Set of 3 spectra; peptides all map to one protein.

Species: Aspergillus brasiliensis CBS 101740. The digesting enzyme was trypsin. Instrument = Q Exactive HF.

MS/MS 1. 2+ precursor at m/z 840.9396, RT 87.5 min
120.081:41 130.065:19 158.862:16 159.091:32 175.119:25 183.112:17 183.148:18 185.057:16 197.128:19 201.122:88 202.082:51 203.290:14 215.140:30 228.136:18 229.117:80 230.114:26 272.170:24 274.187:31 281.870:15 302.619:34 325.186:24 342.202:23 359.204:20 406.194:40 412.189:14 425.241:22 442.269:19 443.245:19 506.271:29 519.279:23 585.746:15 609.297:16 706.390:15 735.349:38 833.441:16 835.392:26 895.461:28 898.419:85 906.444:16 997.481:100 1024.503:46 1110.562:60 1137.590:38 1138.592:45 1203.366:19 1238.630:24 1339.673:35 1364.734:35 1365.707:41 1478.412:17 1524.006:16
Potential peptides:
1. DIITQIVYSEISGDK (0.99)
Annotation:
m/z 197.128: internal IT-H2O
m/z 201.122: a(2)
m/z 215.140: internal IT
m/z 229.117: b(2)
m/z 230.114: internal TQ
m/z 342.202: b(3)
m/z 406.194: y(4)
m/z 425.241: b(4)-H2O
m/z 442.269: internal TQIV
m/z 443.245: b(4)
m/z 519.279: y(5)
m/z 735.349: y(7)
m/z 898.419: y(8)
m/z 997.481: y(9)
m/z 1110.562: y(10)
m/z 1238.630: y(11)
m/z 1339.673: y(12)
Looks chimeric with: SNLGGLLEEFIFSPR (2+), giving y(1) 175.119, b(2) 202.082, y(2) 272.170, y(3) 359.204, y(4) 506.271, y(7) 895.461, y(8) 1024.503, y(9) 1137.590

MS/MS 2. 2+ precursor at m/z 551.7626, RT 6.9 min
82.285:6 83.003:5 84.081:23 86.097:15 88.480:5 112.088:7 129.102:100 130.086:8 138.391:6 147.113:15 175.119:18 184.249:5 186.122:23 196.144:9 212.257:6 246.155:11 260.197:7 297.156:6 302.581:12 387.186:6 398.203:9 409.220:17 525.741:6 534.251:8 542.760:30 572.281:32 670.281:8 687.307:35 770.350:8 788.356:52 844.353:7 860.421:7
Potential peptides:
1. EGKTDYYAR (0.99)
Annotation:
m/z 84.081: imm(K-NH3)
m/z 112.088: imm(R-NH3)
m/z 175.119: y(1)
m/z 186.122: internal GK
m/z 246.155: y(2)
m/z 297.156: b(3)-H2O
m/z 398.203: b(4)-H2O
m/z 409.220: y(3)
m/z 542.760: precursor-H2O 2+
m/z 572.281: y(4)
m/z 670.281: y(5)-NH3
m/z 687.307: y(5)
m/z 770.350: y(6)-H2O
m/z 788.356: y(6)

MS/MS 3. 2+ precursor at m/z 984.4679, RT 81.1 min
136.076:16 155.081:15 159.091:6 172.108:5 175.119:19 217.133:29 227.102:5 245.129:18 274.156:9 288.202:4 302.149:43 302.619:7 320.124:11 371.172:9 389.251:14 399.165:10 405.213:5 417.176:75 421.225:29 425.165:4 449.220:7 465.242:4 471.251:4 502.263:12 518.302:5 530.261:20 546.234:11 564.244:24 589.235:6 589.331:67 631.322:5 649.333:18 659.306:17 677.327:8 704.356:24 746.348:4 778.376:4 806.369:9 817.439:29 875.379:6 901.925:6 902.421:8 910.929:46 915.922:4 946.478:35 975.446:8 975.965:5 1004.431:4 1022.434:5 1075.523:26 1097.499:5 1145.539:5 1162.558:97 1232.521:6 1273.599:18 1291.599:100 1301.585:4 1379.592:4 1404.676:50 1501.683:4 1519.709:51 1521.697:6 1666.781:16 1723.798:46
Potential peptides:
1. FPGFDIESEELDAETLR (0.99)
Annotation:
m/z 155.081: internal PG
m/z 175.119: y(1)
m/z 217.133: a(2)
m/z 245.129: b(2)
m/z 274.156: a(3)
m/z 288.202: y(2)
m/z 302.149: b(3)
m/z 320.124: internal GFD
m/z 389.251: y(3)
m/z 417.176: internal PGFD
m/z 421.225: a(4)
m/z 449.220: b(4)
m/z 530.261: internal PGFDI
m/z 546.234: b(5)-H2O
m/z 564.244: b(5)
m/z 589.331: y(5)
m/z 649.333: a(6)
m/z 659.306: internal PGFDIE
m/z 677.327: b(6)
m/z 704.356: y(6)
m/z 778.376: a(7)
m/z 806.369: b(7)
m/z 817.439: y(7)
m/z 901.925: y(16)-H2O 2+
m/z 902.421: y(16)-NH3 2+
m/z 910.929: y(16) 2+
m/z 946.478: y(8)
m/z 1004.431: b(9)-H2O
m/z 1075.523: y(9)
m/z 1145.539: y(10)-NH3
m/z 1162.558: y(10)
m/z 1273.599: y(11)-H2O
m/z 1291.599: y(11)
m/z 1379.592: b(12)
m/z 1404.676: y(12)
m/z 1519.709: y(13)
m/z 1666.781: y(14)
m/z 1723.798: y(15)

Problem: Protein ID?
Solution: Large ribosomal subunit protein uL18 C-terminal eukaryotes domain-containing protein (ASPBRDRAFT_205847, A0A1L9UQ42).

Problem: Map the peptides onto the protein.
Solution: EGKTDYYAR (29-37), DIITQIVYSEISGDK (63-77), FPGFDIESEELDAETLR (187-203).

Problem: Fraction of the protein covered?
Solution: 41/304 residues (13%).